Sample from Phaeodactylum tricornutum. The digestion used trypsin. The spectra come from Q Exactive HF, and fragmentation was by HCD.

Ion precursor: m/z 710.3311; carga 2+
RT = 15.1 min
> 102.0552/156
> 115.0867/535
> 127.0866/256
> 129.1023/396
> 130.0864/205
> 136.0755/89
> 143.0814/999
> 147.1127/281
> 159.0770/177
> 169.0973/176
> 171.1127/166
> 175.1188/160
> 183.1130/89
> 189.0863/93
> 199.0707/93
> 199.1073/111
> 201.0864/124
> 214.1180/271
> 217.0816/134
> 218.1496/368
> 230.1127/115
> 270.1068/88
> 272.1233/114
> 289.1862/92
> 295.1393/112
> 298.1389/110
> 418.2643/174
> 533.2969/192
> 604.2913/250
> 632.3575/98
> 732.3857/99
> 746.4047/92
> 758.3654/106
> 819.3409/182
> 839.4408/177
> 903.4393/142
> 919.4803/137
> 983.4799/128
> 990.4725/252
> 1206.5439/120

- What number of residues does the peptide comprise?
  14 residues long.

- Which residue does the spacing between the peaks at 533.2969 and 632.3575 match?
  A difference of 99.0606 is observed; it matches valine (V), residue mass 99.0684.

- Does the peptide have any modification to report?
  No, nothing to report.

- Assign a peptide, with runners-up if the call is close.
  AAASEDENVDTVAK
Probability: 99%
Alternative assignments: none

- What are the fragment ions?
  102.06 is Imm-E, 115.09 is a2, 129.10 is y1-18, 130.09 is y1-17, 143.08 is b2, 147.11 is y1, 159.08 is int(AS), 171.11 is int(VA), 189.09 is int(SE-28), 199.07 is int(SE-18), 214.12 is b3, 217.08 is int(SE), 218.15 is y2, 230.11 is int(AAS), 418.26 is y4, 533.30 is y5, 632.36 is y6, 746.40 is y7, 990.47 is y9, 1206.54 is y11